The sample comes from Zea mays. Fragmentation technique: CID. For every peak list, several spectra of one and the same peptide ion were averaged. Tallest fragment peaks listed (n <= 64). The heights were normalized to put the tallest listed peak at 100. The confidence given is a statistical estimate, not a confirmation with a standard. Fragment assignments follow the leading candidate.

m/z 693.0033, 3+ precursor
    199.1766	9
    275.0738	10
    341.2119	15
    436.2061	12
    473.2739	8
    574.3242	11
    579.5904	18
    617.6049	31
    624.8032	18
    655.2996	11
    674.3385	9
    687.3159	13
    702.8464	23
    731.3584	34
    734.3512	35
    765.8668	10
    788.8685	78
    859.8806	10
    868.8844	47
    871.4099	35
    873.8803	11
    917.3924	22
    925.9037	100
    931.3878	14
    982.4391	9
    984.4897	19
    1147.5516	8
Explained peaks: y5 (473.2739) | y6 (574.3242) | y7 (734.3512) | y8 (871.4099) | y8(2+) (436.2061) | y9 (984.4897) | y10 (1147.5516) | y11(2+) (624.8032) | y12(2+) (674.3385) | y13(2+) (702.8464) | y14(2+) (731.3584) | y15(2+) (788.8685) | y16(2+) (868.8844) | y16(3+) (579.5904) | y17(2+) (925.9037) | y17(3+) (617.6049) | y18(2+) (982.4391) | y18(3+) (655.2996) | b3 (341.2119) | y16-H2O(2+) (859.8806) | y17-NH3(2+) (917.3924) | a2 (199.1766) | p-NH3(3+) (687.3159) | internal NC(+57.02) (275.0738)
Top hit: LINC(+57.02)N(+0.98)GGVTYIHC(+57.02)TAGLGR (very high)
Calculated monoisotopic mass: 2075.9881 Da
Share of listed intensity explained: 94%
Backbone bonds with an ion: 14 of 18
Order not fixed by the main ion series: A15-R19